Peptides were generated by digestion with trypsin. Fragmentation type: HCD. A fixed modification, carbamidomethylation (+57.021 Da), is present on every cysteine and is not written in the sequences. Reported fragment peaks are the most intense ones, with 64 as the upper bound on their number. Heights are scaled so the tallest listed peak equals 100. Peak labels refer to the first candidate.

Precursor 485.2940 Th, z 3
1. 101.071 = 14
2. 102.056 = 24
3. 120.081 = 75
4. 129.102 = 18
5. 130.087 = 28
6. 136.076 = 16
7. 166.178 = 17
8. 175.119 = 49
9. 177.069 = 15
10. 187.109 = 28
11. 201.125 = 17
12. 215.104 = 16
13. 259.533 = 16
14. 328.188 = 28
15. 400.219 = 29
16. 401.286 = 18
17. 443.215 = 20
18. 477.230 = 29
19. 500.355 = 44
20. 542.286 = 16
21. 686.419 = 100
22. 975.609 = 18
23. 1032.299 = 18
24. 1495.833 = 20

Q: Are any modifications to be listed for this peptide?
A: Nope.

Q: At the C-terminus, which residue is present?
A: Arginine, i.e. R.

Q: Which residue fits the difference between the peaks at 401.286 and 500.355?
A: The residue matching the gap of 99.069 is valine (V), residue mass 99.068.

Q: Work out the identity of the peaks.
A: 175.119 = y1, 401.286 = y3, 500.355 = y4, 686.419 = y6, 215.104 = b2, 542.286 = b5, 187.109 = a2, 328.188 = int(DVL), 443.215 = int(DVLD), 102.056 = immonium E

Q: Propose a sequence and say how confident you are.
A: {"VDVLDLIGEVLLR": "firm"}